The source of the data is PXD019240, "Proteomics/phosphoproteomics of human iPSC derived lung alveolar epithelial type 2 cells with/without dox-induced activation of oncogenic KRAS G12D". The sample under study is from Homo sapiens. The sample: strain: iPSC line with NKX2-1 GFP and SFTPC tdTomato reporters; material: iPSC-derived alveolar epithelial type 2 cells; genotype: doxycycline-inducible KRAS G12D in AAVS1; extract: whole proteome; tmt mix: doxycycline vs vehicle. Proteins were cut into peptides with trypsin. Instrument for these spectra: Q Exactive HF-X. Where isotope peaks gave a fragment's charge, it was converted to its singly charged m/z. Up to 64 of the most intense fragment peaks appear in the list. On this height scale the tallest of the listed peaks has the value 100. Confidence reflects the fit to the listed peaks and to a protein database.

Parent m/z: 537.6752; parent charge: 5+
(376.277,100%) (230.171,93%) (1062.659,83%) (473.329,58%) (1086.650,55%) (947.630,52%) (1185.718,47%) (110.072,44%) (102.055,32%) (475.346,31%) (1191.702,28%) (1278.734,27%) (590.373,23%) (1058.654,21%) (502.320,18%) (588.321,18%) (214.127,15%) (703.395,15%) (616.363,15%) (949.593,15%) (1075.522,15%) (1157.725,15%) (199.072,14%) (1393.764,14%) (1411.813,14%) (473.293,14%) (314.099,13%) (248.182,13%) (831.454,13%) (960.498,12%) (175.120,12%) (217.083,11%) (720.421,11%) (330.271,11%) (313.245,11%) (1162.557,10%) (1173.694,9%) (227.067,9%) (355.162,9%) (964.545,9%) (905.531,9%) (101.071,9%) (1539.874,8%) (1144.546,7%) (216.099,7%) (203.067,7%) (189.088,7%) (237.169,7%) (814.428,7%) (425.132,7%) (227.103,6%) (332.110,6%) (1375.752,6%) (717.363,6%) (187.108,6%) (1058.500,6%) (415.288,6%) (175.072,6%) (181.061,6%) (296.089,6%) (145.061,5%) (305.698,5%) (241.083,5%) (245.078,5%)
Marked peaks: y1 +K(tmt) 376.28, y2 +V 475.35, y3 +D 590.37, y4 +K(tmt) 947.63, y5 +D 1062.66, y6 +E 1191.70, y7 +S 1278.73, y8 +D 1393.76, b2 +SG 145.06, b3 +K(tmt) 502.32, b4 +N 616.36, b5 +S 703.40, b6 +Q 831.45, b7 +E 960.50, b8 +D 1075.52, b9 +S 1162.56, y6-H2O 1173.69, y8-H2O 1375.75, b6-NH3 814.43, b8-NH3 1058.50, b9-H2O 1144.55, int(DS-CO) 175.07, int(SE-CO) 189.09, int(SE-H2O) 199.07, int(DS) 203.07, int(SQ) 216.10, int(SE) 217.08, int(ED-H2O) 227.07, int(ED) 245.08, int(EDS-H2O) 314.10, int(EDS) 332.11, int(GK(tmt)) 415.29, int(DK(tmt)) 473.29, int(DK(tmt)D) 588.32, int(EDK(tmt)D) 717.36, Imm-Q 101.07, Imm-E 102.06, intact tag 230.17
Suggested sequence: SGK(tmt)NSQEDSEDSEDK(tmt)DVK(tmt)
Probability correct: 0.99
Alternative assignments: none
Modifications: a TMT 6/10/11-plex tag on K3, a TMT 6/10/11-plex tag on K15 and a TMT 6/10/11-plex tag on K18
Error: +0.1 ppm
Explained intensity: 64%
Backbone bonds with an ion: 16 of 17
Species: Homo sapiens
Order not fixed by the main ion series: S1-G2